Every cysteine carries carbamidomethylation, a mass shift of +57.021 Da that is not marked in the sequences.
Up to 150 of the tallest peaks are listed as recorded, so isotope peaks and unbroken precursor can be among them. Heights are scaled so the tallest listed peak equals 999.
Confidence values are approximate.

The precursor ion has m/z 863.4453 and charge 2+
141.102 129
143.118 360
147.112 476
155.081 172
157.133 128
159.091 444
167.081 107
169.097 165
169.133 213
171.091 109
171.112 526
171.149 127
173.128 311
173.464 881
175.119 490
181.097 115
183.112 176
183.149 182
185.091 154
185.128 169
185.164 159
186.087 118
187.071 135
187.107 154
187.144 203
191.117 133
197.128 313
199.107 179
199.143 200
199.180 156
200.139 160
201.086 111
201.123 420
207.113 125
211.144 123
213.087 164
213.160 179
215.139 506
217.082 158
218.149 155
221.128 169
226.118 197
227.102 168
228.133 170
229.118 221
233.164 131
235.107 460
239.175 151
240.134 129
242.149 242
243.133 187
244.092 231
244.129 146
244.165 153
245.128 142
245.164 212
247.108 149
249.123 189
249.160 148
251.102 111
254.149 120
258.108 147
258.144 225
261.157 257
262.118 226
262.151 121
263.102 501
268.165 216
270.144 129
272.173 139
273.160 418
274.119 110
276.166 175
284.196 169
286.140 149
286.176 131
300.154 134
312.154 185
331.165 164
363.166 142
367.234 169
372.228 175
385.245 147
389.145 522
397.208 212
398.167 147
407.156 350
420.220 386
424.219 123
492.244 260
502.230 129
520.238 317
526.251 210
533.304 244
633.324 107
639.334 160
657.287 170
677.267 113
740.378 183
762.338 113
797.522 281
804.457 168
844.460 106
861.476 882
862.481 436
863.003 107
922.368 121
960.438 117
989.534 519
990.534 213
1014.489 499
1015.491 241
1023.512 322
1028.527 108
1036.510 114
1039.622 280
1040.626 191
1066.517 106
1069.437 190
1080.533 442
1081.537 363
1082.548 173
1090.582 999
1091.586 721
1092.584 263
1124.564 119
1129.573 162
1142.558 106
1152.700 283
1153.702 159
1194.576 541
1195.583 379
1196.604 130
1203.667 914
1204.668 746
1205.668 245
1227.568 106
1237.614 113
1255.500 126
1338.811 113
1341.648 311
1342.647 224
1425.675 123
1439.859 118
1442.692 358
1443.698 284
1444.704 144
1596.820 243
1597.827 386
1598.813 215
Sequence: VAITFNGPWTLESYK
P(correct): 0.99
Close rivals: -
Formula: C82H120N18O23
Theoretical neutral mass: 1724.8774 Da
Intensity explained: 19%
Bonds covered: 11 of 14
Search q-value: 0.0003
Stretches of unproven order: V1-A2, P8-W9, S13-Y14
Assigned peaks:
143.118  a2+
147.112  y1+
159.091  imm. W
171.112  b2+
284.196  b3+
367.234  b4-H2O+
385.245  b4+
397.208  y3+
526.251  y4+
639.334  y5+
740.378  y6+
1023.512  y8+
1080.533  y9+
1081.537  y9+ iso1
1082.548  y9+ iso2
1194.576  y10+
1195.583  y10+ iso1
1341.648  y11+
1342.647  y11+ iso1
1425.675  y12-NH3+
1442.692  y12+
1443.698  y12+ iso1
1444.704  y12+ iso2

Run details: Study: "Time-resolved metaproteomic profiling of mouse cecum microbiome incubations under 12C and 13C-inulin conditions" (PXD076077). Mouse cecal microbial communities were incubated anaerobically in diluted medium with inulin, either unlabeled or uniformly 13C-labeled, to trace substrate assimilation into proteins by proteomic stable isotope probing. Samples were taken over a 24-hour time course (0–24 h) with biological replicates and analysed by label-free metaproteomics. The digest was prepared with trypsin. How were the spectra acquired? On Orbitrap Fusion, using HCD.